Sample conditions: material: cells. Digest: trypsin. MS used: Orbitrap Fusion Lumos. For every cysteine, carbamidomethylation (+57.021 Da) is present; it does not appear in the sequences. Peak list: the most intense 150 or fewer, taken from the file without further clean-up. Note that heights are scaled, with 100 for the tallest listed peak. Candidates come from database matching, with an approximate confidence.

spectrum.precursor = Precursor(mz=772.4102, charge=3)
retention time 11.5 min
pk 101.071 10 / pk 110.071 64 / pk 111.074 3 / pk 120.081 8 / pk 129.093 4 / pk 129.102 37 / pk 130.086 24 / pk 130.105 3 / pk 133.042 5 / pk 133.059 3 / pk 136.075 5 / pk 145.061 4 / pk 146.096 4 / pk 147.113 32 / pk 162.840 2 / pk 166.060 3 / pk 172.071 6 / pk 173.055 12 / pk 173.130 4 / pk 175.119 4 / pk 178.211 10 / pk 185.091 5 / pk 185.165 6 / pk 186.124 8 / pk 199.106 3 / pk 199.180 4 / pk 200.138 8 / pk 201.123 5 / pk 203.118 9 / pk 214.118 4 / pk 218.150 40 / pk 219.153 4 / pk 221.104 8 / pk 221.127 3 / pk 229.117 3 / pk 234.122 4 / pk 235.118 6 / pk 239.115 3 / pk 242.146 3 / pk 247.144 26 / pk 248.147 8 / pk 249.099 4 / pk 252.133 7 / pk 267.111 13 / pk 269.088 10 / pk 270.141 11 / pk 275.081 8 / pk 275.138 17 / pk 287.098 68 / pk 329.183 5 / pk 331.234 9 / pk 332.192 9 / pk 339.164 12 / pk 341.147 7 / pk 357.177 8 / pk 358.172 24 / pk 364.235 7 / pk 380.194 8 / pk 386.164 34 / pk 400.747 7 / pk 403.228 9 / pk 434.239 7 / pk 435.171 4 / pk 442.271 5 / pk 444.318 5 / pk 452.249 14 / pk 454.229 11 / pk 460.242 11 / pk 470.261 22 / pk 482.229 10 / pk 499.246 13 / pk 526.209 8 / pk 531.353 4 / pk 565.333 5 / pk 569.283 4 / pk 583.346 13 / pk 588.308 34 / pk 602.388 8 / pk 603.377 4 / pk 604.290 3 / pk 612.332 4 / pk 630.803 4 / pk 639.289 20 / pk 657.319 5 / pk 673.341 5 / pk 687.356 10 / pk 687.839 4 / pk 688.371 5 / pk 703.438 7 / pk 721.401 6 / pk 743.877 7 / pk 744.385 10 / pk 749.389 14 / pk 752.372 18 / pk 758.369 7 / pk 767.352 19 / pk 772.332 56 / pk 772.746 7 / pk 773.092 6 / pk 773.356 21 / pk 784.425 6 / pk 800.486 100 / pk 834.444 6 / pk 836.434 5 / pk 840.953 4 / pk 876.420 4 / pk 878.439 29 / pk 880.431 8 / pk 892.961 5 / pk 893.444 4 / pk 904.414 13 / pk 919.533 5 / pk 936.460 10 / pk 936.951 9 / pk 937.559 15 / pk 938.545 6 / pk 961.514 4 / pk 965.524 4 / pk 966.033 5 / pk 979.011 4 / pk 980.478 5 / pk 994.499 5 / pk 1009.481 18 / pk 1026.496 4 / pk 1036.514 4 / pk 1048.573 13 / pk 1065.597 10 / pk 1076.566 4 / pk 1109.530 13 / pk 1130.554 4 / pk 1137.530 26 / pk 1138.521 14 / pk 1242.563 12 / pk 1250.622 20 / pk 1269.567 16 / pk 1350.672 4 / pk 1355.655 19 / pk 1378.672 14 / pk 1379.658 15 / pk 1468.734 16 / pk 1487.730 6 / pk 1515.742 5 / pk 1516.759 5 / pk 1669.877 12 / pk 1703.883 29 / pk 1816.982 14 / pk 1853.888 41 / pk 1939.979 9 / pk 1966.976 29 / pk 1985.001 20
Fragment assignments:
147.113 y1 +K
218.150 y2 +A
331.234 y3 +I
444.318 y4 +L
531.353 y5 +S
602.388 y6 +A
703.438 y7 +T
800.486 y8 +P
400.747 y8^2
937.559 y9 +H
1065.597 y10 +Q
1703.883 y15
1816.982 y16 +L
965.524 y17^2 +L
173.055 b2 +DG
287.098 b3 +N
386.164 b4 +V
499.246 b5 +L
612.332 b6 +L
749.389 b7 +H
878.439 b8 +E
1009.481 b9 +M
1137.530 b10 +Q
1250.622 b11 +I
1378.672 b12 +Q
1515.742 b13 +H
758.369 b13^2
936.460 b17^2
1985.001 b18 +L
129.102 y1-H2O
130.086 y1-NH3
200.138 y2-H2O
201.123 y2-NH3
919.533 y9-H2O
1048.573 y10-NH3
269.088 b3-H2O
482.229 b5-NH3
1853.888 b17-H2O
1966.976 b18-H2O
1076.566 b20-NH3^2
145.061 a2
358.172 a4
721.401 a7
172.071 internal-GN
186.124 internal-NV-CO
199.106 internal-PT
214.118 internal-NV
235.118 internal-HP
239.115 internal-HE-CO
249.099 internal-HE-H2O
267.111 internal-HE
357.177 internal-PTAS
364.235 internal-LLH
380.194 internal-LHE
470.261 internal-PTASL
526.209 internal-HEMQ
583.346 internal-PTASLI
101.071 Imm-Q
110.071 Imm-H
111.074 Imm-H M+1
130.105 y1-H2O M+1
219.153 y2 M+1
966.033 y17^2 M+1
Likeliest peptide: DGNVLLHEMQIQHPTASLIAK
Probability: 99%
Runners-up: none
Mods: none | Molecular formula: C101H167N29O31S | Monoisotopic mass: 2314.2104 Da | Precursor error: -0.7 ppm | Explained intensity: 57% | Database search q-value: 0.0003 | Measured neutral mass: 2314.209 Da | Residues the ladder does not order: D1-G2